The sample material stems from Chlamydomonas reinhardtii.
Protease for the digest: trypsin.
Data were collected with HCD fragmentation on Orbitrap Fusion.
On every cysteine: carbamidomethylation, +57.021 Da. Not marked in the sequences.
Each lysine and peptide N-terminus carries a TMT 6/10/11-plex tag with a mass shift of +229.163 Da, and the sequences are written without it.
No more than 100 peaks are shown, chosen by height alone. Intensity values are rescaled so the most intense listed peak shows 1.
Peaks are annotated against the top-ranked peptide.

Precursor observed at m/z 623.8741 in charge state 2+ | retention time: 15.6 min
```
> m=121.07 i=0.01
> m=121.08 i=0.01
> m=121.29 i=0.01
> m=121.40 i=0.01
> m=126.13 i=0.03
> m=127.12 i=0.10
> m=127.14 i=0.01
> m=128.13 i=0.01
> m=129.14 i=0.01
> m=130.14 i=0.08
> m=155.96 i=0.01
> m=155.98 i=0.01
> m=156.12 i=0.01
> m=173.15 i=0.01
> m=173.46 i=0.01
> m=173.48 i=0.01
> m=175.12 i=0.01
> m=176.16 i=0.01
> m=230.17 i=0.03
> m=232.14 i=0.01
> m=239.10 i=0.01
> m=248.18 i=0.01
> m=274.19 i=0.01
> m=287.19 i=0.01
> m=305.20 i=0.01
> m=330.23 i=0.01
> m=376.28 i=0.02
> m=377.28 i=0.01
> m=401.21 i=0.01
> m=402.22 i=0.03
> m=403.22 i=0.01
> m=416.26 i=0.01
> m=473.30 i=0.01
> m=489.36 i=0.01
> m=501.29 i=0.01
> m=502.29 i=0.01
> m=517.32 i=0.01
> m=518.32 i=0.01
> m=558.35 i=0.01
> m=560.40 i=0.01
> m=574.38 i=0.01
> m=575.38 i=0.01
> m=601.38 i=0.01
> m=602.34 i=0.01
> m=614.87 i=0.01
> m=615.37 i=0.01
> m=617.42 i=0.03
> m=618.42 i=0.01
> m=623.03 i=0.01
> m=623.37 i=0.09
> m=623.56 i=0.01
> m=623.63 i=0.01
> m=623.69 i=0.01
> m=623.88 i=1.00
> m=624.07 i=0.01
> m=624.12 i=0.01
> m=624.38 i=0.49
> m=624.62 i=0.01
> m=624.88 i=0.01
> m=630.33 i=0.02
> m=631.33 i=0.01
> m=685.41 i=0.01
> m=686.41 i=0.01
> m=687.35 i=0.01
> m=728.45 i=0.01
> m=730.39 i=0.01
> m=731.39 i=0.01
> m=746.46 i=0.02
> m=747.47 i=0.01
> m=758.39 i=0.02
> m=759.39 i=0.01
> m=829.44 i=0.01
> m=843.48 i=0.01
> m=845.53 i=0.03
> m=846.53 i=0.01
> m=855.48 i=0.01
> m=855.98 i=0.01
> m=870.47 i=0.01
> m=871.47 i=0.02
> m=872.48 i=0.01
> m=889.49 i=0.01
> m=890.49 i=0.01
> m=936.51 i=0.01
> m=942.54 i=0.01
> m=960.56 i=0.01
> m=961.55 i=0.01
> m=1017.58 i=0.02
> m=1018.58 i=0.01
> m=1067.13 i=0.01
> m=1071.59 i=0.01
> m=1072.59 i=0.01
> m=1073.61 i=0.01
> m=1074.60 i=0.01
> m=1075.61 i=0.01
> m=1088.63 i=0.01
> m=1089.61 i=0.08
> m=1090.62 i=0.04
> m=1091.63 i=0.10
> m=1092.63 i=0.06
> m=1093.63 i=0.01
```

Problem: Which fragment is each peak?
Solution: 126.13 = reporter ion, 127.12 = reporter ion, 128.13 = reporter ion, 129.14 = reporter ion, 130.14 = reporter ion, 230.17 = cleaved tag, 287.19 = b1, 376.28 = y1, 377.28 = y1 M+1, 402.22 = b2, 403.22 = b2 M+1, 473.30 = a3, 489.36 = y2, 501.29 = b3, 502.29 = b3 M+1, 560.40 = y3, 602.34 = a4, 614.87 = precursor-H2O 2+, 615.37 = precursor-H2O 2+ M+1, 617.42 = y4, 618.42 = y4 M+1, 623.88 = precursor 2+, 624.38 = precursor 2+ M+1, 624.88 = precursor 2+ M+2, 630.33 = b4, 631.33 = b4 M+1, 687.35 = b5, 728.45 = y5-H2O, 730.39 = a6, 746.46 = y5, 747.47 = y5 M+1, 758.39 = b6, 759.39 = b6 M+1, 843.48 = a7, 845.53 = y6, 846.53 = y6 M+1, 871.47 = b7, 872.48 = b7 M+1, 960.56 = y7

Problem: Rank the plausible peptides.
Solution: GDVEGALK (confidence 0.99)

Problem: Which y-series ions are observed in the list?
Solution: y1, y2, y3, y4, y5, y6 and y7.

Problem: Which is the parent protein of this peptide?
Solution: Uncharacterized protein (CHLRE_06g268800v5, A0A2K3DN83), residues 713 to 720 (other genes whose proteins hold it: 1).

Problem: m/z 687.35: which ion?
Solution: It is b5 at m/z 687.35: the first 5 residues (GDVEG), charge 1+.

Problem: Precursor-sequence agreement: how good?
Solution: +0.2 ppm, based on a calculated m/z of 623.8740.